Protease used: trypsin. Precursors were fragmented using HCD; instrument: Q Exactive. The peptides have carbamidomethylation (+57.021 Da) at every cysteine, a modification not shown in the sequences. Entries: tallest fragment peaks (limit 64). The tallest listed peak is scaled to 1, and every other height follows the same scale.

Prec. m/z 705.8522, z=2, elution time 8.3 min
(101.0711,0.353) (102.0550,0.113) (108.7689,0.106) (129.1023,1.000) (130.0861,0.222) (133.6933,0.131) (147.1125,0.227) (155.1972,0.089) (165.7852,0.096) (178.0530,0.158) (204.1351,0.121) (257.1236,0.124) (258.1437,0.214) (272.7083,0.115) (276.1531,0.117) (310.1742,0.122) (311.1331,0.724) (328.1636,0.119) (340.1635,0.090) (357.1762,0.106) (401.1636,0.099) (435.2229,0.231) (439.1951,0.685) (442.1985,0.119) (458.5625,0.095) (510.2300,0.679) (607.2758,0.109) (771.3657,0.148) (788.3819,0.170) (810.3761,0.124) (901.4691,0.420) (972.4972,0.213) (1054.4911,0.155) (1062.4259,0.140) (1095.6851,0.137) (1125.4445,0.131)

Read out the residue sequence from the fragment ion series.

Precursor m/z 705.8522, charge 2+, neutral mass 1409.690 Da.

In the y series, reading runs from the C-terminus and begins at water plus a proton (19.018):
y1 147.1125: +128.0947 = K
y2 276.1531: +129.0406 = E
y 788.3819: +512.2288 = a stretch of undetermined residues
y 901.4691: +113.0872 = L/I
y 972.4972: +71.0281 = A
Beyond the last y ion, up to the whole peptide (MH+): 438.20 = a stretch of undetermined residues

b series | from N-terminus | start H+ (1.007):
b 311.1331: +310.1258 = a gap, perhaps F + Y
b 439.1951: +128.0620 = Q
b 510.2300: +71.0349 = A

That gives [gap 310.1258]QAL[gap 512.2288]EK; these steps do not settle the rest. Any L could be I.

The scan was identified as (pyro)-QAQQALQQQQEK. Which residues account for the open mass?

(pyro)-QAQ accounts for the 310.1258 gap (calc. 310.128).
QQQQ accounts for the 512.2288 gap (calc. 512.234).
The whole peptide comes to 1409.690 Da, against 1409.690 measured.

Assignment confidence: very high
Annotated peaks: 101.07 -> imm. Q, 102.06 -> imm. E, 129.10 -> y1-H2O, 130.09 -> y1-NH3, 147.11 -> y1, 257.12 -> internal QQ, 258.14 -> y2-H2O, 276.15 -> y2, 311.13 -> b3, 439.20 -> b4, 510.23 -> b5, 771.37 -> y6-NH3, 788.38 -> y6, 901.47 -> y7, 972.50 -> y8